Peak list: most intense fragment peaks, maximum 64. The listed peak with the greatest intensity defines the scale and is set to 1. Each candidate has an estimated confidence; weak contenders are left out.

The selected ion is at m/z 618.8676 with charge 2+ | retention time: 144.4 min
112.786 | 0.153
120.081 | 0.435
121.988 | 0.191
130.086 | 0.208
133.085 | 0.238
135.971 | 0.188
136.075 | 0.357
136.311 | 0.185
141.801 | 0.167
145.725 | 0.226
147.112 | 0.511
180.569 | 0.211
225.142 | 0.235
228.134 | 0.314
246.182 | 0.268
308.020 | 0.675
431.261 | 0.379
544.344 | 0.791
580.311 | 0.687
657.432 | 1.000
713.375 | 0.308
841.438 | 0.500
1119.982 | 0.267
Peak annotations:
147.112: y1+
246.182: y2+
431.261: y4+
544.344: y5+
657.432: y6+
580.311: b5+
130.086: y1-NH3+
228.134: internal-LN
Putative peptide: [-17.0265]-QLLNQILNAVK
Assignment confidence: secure, 99%
Modified residues: cyclisation to pyroglutamate on the N-terminus | Elemental formula: C56H97N15O16 | Calculated monoisotopic mass: 1235.7238 Da | Explained intensity: 49% | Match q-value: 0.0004 | Protein match: Brefeldin A-inhibited guanine nucleotide-exchange protein 3 (ARFGEF3, Q5TH69) | Location: 92-102 | Taxon: Homo sapiens | Measured neutral mass: 1235.721 Da | Residues whose order the peaks leave open: Q1-Q5, N8-A9

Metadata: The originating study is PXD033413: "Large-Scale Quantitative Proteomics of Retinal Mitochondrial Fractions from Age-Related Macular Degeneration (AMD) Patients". In terms of species, the sample is from Homo sapiens. For digestion, trypsin was used. Spectra were acquired on Orbitrap Fusion Lumos.